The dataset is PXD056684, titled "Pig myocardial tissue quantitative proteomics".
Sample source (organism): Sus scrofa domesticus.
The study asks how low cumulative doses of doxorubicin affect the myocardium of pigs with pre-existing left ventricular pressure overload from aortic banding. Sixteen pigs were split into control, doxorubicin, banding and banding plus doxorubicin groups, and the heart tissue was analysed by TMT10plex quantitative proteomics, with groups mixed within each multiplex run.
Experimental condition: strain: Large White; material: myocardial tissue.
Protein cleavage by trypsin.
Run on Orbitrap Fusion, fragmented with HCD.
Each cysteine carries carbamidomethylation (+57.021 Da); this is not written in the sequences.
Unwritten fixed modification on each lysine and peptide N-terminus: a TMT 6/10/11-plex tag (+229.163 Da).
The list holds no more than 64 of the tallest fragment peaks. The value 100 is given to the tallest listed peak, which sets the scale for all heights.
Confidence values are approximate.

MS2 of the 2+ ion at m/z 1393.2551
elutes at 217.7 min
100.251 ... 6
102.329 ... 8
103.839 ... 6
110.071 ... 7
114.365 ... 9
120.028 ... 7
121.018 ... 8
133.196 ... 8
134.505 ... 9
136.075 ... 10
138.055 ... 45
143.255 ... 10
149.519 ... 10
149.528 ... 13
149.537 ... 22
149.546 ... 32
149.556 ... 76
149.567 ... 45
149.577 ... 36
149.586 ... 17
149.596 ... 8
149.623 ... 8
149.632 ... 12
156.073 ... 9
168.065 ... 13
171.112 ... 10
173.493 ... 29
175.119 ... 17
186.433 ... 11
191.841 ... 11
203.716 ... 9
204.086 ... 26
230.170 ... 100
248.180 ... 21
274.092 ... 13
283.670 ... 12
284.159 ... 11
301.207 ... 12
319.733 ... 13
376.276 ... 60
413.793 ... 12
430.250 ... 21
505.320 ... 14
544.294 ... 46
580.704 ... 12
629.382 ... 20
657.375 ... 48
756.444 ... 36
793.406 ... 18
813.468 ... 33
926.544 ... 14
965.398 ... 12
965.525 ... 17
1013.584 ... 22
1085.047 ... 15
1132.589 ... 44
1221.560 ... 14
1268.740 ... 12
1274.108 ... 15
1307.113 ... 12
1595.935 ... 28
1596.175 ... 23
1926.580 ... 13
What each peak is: whole tag = 230.170 | b1 = 301.207 | y1 = 376.276 | b2 = 430.250 | y2 = 505.320 | b3 = 544.294 | a4 = 629.382 | b4 = 657.375 | b5 = 756.444 | y4 = 793.406 | b6 = 813.468 | b7 = 926.544 | b8 = 1013.584 | y7 = 1132.589
Top candidate: AENIVGLSLPDTTIPIECQEK (0.99)
Modified residues: only the fixed ones | Calculated mass: 2784.4985 Da | Matched intensity: 38% | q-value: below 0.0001 | Residues the ladder does not order: L9-I14, P15-E17, C18-Q19